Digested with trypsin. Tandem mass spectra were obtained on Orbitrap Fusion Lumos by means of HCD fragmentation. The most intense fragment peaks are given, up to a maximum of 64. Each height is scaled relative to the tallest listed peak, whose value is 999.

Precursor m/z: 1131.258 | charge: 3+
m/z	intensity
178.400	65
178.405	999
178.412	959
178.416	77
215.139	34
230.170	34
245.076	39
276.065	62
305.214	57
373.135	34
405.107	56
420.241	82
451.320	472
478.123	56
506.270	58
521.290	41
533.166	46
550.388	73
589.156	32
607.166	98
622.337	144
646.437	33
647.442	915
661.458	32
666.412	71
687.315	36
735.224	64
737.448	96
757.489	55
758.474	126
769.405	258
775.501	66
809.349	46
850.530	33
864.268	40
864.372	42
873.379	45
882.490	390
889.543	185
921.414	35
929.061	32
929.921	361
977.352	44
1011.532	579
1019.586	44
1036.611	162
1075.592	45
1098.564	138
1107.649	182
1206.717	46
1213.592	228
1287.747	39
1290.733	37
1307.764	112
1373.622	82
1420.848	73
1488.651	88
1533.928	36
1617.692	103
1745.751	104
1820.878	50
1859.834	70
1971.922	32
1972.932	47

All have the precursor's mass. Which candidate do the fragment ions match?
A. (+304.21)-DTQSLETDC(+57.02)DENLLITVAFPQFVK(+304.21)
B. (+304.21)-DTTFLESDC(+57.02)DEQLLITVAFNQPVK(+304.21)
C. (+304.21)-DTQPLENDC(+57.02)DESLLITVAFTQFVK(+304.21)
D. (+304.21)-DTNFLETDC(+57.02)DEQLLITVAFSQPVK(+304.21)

(+304.21)-DTTFLESDC(+57.02)DEQLLITVAFNQPVK(+304.21), listed as B. Looking at matched b and y ions, we get 5 for A, 24 for B, 4 for C and 6 for D.

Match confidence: 99%
Labelled peaks: 215.139: internal IT, 245.076: internal DE, 276.065: internal DC(+57.02), 305.214: whole tag, 373.135: internal DEQ, 405.107: internal C(+57.02)DE, 420.241: b1, 451.320: y1, 478.123: internal SDC(+57.02)D, 521.290: b2, 533.166: internal C(+57.02)DEQ, 550.388: y2, 622.337: b3, 647.442: y3, 757.489: y4-H2O, 758.474: y4-NH3, 769.405: b4, 775.501: y4, 882.490: b5, 889.543: y5, 1011.532: b6, 1019.586: y6-NH3, 1036.611: y6, 1098.564: b7, 1107.649: y7, 1206.717: y8, 1213.592: b8, 1290.733: y9-NH3, 1307.764: y9, 1373.622: b9, 1420.848: y10, 1488.651: b10, 1533.928: y11, 1617.692: b11, 1745.751: b12, 1971.922: b14, 1972.932: b14 13C